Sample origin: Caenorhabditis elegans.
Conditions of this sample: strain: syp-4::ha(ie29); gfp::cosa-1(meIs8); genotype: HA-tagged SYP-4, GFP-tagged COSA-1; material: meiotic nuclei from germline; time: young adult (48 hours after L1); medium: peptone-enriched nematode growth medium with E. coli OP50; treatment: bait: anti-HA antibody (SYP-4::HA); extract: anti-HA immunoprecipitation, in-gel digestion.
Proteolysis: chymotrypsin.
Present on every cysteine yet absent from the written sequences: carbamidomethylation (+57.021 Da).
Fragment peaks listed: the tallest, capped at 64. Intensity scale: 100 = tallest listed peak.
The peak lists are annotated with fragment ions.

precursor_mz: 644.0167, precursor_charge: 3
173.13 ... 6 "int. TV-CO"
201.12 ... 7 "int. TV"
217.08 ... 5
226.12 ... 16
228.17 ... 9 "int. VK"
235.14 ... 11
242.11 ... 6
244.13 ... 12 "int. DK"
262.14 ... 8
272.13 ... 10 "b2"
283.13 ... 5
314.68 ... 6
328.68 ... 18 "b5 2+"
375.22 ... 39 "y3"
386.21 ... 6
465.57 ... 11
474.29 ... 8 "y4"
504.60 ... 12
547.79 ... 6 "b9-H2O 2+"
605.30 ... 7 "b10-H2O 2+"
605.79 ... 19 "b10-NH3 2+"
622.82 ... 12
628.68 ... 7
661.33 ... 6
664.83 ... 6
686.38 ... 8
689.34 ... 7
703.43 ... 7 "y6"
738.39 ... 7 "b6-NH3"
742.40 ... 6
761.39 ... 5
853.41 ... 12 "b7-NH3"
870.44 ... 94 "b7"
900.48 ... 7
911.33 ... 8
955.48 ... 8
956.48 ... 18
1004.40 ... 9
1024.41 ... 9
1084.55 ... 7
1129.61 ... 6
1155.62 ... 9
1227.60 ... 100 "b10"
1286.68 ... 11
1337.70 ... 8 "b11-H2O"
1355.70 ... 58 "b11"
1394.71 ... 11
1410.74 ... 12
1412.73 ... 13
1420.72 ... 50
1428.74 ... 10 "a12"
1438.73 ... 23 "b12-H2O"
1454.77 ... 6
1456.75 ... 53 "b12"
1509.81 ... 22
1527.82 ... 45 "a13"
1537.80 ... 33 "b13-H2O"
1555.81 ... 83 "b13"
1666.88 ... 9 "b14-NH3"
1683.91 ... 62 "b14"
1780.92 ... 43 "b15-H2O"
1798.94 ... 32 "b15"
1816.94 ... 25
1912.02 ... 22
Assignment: RDRVEVDKNDKTVKDL, near certain, 99%
Mods: none
Molecular formula: C80H140N26O29
Calculated mass: 1929.0280 Da
Explained intensity: 67%
Bond coverage: 9 of 15
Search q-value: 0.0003
Taxon: Caenorhabditis elegans
Measured neutral mass: 1929.028 Da
Order taken from the database: R1-D2, R3-E5, V6-D7, K8-D10